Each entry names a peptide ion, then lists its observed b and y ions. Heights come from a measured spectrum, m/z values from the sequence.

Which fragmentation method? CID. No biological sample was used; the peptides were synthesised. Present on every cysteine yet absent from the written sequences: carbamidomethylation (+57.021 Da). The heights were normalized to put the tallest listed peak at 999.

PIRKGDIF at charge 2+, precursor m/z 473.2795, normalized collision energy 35
166.086/90 [y1]
279.170/110 [y2]
334.198/340 [b6++]
367.245/340 [b3]
368.211/110 [y6++]
390.740/999 [b7++]
451.219/110 [y4]
495.340/200 [b4]
552.362/80 [b5]
579.314/40 [y5]
667.389/370 [b6]
780.473/140 [b7]

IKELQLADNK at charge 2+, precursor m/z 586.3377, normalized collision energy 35
242.186/170 [b2]
261.156/539 [y2]
371.229/200 [b3]
376.183/200 [y3]
398.750/110 [b7++]
447.220/210 [y4]
456.263/20 [b8++]
484.313/120 [b4]
529.796/240 [y9++]
560.304/290 [y5]
612.372/130 [b5]
688.362/180 [y6]
725.456/210 [b6]
796.493/220 [b7]
801.446/350 [y7]
911.520/999 [b8]
930.489/999 [y8]
1025.563/70 [b9]
1058.584/10 [y9]

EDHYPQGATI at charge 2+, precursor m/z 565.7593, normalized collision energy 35
233.150/470 [y2]
304.187/30 [y3]
361.208/40 [y4]
382.136/30 [b3]
385.659/10 [b6++]
449.688/150 [b8++]
489.267/20 [y5]
500.212/999 [b9++]
501.238/320 [y9++]
545.199/160 [b4]
586.320/150 [y6]
642.252/10 [b5]
749.383/40 [y7]
770.310/200 [b6]
827.332/50 [b7]
886.442/20 [y8]
898.369/799 [b8]
999.417/120 [b9]

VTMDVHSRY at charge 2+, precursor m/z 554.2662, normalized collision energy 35
182.081/39 [y1]
201.123/196 [b2]
281.640/39 [y4++]
331.174/118 [y5++]
332.164/39 [b3]
338.182/98 [y2]
388.688/118 [y6++]
425.214/548 [y3]
447.191/294 [b4]
454.208/999 [y7++]
463.729/627 [b8++]
504.732/901 [y8++]
562.273/744 [y4]
661.342/392 [y5]
683.318/255 [b6]
770.350/59 [b7]
776.369/490 [y6]
907.409/509 [y7]
926.451/20 [b8]
1008.457/59 [y8]

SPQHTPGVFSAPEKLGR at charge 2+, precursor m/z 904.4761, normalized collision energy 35
345.224/10 [y3]
450.210/40 [b4]
473.319/40 [y4]
551.257/240 [b5]
552.314/40 [y10++]
629.351/70 [y12++]
679.875/50 [y13++]
699.415/130 [y6]
732.367/20 [b14++]
748.404/270 [y14++]
770.452/50 [y7]
804.400/170 [b8]
812.434/150 [y15++]
857.484/90 [y8]
860.960/80 [y16++]
951.468/20 [b9]
1004.552/130 [y9]
1038.500/10 [b10]
1103.621/20 [y10]
1109.537/50 [b11]
1160.642/40 [y11]
1257.695/999 [y12]
1335.633/20 [b13]
1358.743/170 [y13]
1495.802/60 [y14]
1633.833/10 [b16]

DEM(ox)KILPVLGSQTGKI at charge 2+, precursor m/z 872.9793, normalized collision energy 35
392.112/67 [b3]
418.266/34 [y4]
500.295/22 [y10++]
520.207/67 [b4]
528.294/22 [b9++]
546.325/11 [y5]
613.379/34 [y12++]
633.357/236 [y6]
664.350/34 [b12++]
677.427/67 [y13++]
690.378/157 [y7]
714.874/34 [b13++]
743.385/34 [b14++]
746.375/382 [b6]
750.945/258 [y14++]
803.462/157 [y8]
807.432/123 [b15++]
815.466/326 [y15++]
843.428/56 [b7]
902.531/22 [y9]
942.496/90 [b8]
999.583/999 [y10]
1055.581/112 [b9]
1112.667/573 [y11]
1199.634/22 [b11]
1225.751/180 [y12]
1327.693/34 [b12]
1353.846/45 [y13]
1428.740/22 [b13]
1485.762/11 [b14]

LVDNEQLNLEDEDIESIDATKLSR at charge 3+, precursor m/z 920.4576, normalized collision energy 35
328.187/20 [b3]
375.235/10 [y3]
442.230/20 [b4]
452.267/20 [y8++]
495.783/30 [y9++]
503.330/20 [y4]
560.304/20 [y10++]
571.272/60 [b5]
604.378/20 [y5]
616.846/30 [y11++]
674.359/30 [y12++]
675.415/40 [y6]
699.331/50 [b6]
738.881/30 [y13++]
790.442/70 [y7]
796.394/220 [y14++]
812.415/70 [b7]
860.915/390 [y15++]
903.526/80 [y8]
974.479/999 [y17++]
990.558/50 [y9]
1031.021/739 [y18++]
1039.542/30 [b9]
1095.050/529 [y19++]
1119.600/50 [y10]
1159.572/250 [y20++]
1216.593/200 [y21++]
1232.684/30 [y11]
1274.106/949 [y22++]
1323.641/10 [y23++]
1347.711/10 [y12]
1476.754/10 [y13]
1527.681/10 [b13]